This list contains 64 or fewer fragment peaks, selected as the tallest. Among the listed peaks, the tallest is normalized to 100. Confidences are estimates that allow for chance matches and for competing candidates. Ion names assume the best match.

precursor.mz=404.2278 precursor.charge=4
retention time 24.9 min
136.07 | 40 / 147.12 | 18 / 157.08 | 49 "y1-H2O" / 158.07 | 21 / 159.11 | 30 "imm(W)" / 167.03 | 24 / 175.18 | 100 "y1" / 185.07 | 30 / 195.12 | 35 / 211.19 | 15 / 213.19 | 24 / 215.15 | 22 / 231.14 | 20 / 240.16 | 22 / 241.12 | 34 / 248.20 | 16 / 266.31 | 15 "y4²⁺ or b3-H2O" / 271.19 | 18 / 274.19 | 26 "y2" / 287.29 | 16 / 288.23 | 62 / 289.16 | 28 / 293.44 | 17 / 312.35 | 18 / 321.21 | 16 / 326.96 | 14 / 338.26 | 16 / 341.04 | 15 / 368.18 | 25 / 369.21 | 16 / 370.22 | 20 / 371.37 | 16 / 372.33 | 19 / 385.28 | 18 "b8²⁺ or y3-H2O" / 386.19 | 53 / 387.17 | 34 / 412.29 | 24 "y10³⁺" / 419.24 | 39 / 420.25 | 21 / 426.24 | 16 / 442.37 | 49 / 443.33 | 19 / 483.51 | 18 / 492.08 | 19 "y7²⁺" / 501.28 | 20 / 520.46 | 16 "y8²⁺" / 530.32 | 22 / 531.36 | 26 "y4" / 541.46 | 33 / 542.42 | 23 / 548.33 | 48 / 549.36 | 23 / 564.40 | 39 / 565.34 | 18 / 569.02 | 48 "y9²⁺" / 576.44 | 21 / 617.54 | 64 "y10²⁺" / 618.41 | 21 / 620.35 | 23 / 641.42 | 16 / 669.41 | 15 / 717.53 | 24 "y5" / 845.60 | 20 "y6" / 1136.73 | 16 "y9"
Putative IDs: {"VPSPPPGHKWKEVR": 0.99}
Chemical formula: C75H116N22O18; Error: -1.1 ppm; Neutral mass: 1612.882 Da; Stretches of unproven order: V1-P4, K11-E12

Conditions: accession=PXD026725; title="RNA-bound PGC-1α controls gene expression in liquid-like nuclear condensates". The sample derives from Mus musculus. Proteolysis: trypsin. MS2 resolution: low (0.5 m/z tolerance).